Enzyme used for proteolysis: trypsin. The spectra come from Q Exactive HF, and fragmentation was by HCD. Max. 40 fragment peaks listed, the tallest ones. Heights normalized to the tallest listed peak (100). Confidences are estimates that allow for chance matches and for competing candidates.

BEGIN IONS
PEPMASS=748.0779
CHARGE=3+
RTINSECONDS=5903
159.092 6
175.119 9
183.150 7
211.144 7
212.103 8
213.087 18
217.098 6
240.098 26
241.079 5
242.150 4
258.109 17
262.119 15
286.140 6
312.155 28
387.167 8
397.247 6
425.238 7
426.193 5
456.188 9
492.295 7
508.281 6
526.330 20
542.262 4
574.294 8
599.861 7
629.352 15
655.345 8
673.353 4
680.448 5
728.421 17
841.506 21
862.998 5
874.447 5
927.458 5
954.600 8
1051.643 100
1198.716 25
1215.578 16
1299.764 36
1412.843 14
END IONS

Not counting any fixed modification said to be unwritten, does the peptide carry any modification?
No reportable modification.

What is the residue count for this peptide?
The peptide has 19 residues.

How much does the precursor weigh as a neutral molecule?
Using (m/z − 1.00728) × 3, the mass is 2241.212 Da.

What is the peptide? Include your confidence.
{"EQFNPDVITFPIIVHFGIR": "very strong"}

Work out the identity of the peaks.
y1 175.119 | int. PI-CO 183.150 | int. PI 211.144 | int. NP 212.103 | int. PD 213.087 | b2-H2O 240.098 | b2-NH3 241.079 | b2 258.109 | int. FN 262.119 | int. PDV 312.155 | b3-H2O 387.167 | int. PDVI 425.238 | y4 492.295 | y9^2+ 526.330 | y10^2+ 599.861 | y5 629.352 | int. PDVITF 673.353 | y6 728.421 | y7 841.506 | y8 954.600 | y9 1051.643 | y10 1198.716 | y11 1299.764 | y12 1412.843

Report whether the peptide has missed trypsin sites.
Missed sites: 0.

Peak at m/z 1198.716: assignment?
m/z 1198.716 is identified as y10, representing the last 10 residues (FPIIVHFGIR), charge 1+.

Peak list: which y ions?
y1, y4, y5, y6, y7, y8, y9, y10, y11 and y12.

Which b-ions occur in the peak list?
b2.